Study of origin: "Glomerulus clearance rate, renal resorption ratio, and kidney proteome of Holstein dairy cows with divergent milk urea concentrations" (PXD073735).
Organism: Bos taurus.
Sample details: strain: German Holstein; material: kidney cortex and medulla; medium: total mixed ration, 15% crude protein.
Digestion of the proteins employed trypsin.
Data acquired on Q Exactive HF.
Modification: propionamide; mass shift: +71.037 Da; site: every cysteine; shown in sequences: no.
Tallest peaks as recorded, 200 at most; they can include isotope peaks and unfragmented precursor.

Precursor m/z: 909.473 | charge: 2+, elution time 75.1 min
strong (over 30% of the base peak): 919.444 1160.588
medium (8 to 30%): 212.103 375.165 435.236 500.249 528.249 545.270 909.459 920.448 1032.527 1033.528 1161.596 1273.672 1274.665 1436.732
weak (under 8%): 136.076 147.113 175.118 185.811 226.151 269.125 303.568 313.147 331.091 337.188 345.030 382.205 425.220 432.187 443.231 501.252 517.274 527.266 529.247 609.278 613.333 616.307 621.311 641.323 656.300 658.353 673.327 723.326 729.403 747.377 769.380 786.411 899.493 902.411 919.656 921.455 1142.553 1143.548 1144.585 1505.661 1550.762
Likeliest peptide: LGPNYLQIPVNCPYR (very high, 99%)
Mods: only the fixed ones; Elemental formula: C83H128N22O22S; Backbone bonds with an ion: 10 of 14; Species: Bos taurus
Peak labels: {"919.444": "y7+", "1160.588": "y9+", "920.448": "y7+ iso1", "1032.527": "y8+", "1273.672": "y10+", "528.249": "b5-NH3+", "1161.596": "y9+ iso1", "1274.665": "y10+ iso1", "375.165": "int. PNY", "435.236": "y3+", "545.270": "b5+", "212.103": "int. PN", "1033.528": "y8+ iso1", "1436.732": "y11+", "769.380": "b7-NH3+", "786.411": "b7+", "517.274": "a5+", "136.076": "Y immonium", "269.125": "int. GPN", "641.323": "b6-NH3+", "1143.548": "y9-NH3+", "616.307": "int. PNYLQ", "432.187": "int. GPNY", "723.326": "y5+", "902.411": "y7-NH3+", "609.278": "y4+", "175.118": "y1+", "658.353": "b6+", "1550.762": "y12+", "899.493": "b8+", "382.205": "b4+", "921.455": "y7+ iso2", "527.266": "b5-H2O+"}